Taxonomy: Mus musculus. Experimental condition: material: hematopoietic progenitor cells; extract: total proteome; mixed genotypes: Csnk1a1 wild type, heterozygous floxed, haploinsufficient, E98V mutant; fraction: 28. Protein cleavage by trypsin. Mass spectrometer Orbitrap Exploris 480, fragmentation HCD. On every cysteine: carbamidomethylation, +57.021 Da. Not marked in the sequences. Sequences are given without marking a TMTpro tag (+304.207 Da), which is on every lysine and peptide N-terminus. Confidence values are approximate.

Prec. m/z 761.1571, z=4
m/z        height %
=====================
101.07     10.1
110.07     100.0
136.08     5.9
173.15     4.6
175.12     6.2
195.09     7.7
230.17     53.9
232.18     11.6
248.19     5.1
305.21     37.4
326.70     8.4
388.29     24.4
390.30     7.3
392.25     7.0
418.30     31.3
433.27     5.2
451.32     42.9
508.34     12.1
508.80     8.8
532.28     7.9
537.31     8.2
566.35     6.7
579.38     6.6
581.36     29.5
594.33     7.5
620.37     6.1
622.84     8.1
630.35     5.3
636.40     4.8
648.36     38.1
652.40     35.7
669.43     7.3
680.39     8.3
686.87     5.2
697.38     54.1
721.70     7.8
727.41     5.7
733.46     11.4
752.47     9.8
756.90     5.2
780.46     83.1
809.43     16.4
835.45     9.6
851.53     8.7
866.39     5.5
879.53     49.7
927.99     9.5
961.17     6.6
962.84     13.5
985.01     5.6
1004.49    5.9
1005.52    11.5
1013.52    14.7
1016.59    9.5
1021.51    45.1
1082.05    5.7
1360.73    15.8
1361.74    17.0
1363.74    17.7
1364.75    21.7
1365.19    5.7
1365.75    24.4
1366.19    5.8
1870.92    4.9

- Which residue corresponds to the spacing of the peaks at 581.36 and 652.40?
  The residue matching the gap of 71.04 is alanine (A), residue mass 71.04.

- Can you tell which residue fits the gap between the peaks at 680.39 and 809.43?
  The gap is 129.04, which matches glutamate (E), residue mass 129.04.

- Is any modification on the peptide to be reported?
  No modification to report.

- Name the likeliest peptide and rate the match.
  LYAQVHGNGQSEKPDENDK
Match confidence: 0.99

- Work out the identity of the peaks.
  451.32: y1, 566.35: y2, 680.39: y3, 809.43: y4, 1021.51: y6, 727.41: y7++, 835.45: y9++, 927.99: y11++, 985.01: y12++, 1013.52: y13++, 1082.05: y14++, 721.70: y14+++, 418.30: b1, 581.36: b2, 652.40: b3, 780.46: b4, 879.53: b5, 1016.59: b6, 508.80: b6++, 537.31: b7++, 594.33: b8++, 622.84: b9++, 686.87: b10++, 1004.49: y6-NH3, 390.30: a1, 851.53: a5, 756.90: precursor-NH3++++, 195.09: int HG, 101.07: immonium Q, 110.07: immonium H, 136.08: immonium Y, 305.21: cleaved tag

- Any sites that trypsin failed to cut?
  It has none.